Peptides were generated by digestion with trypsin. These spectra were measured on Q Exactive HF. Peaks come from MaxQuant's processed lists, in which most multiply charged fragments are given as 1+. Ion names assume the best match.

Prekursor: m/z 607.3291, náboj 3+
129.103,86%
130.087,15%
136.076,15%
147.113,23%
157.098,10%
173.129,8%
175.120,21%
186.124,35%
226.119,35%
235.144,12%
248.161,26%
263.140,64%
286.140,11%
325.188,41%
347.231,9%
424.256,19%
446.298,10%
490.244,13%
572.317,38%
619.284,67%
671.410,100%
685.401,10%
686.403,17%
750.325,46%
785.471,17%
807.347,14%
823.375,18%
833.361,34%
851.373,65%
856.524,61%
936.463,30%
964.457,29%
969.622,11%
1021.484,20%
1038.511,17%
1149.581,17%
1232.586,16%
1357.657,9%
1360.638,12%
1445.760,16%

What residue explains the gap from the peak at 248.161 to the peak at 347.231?
Subtraction gives 99.070, which matches the residue mass of valine (V) (99.068).

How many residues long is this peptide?
16 residues.

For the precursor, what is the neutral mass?
It is 1818.965 Da, since (m/z − 1.00728) × 3 gives that value.

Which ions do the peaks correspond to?
y1 at 147.11, y2 at 248.16, y3 at 347.23, y4 at 446.30, y6 at 671.41, y8 at 856.52, y9 at 969.62, b4 at 490.24, b5 at 619.28, b6 at 750.33, b7 at 851.37, b8 at 964.46, b9 at 1021.48, b10 at 1149.58, y1-H2O at 129.10, y1-NH3 at 130.09, b7-H2O at 833.36, b12-NH3 at 1357.66, a7 at 823.38, a8 at 936.46, internal GK at 186.12, internal PQ at 226.12, internal PQV at 325.19, internal PQVV at 424.26

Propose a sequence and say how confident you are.
REGFEMTIGKPQVVTK
How sure: almost certain

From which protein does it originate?
Large ribosomal subunit assembly factor BipA (typA, A0ABY3Z130), residues 404 to 419.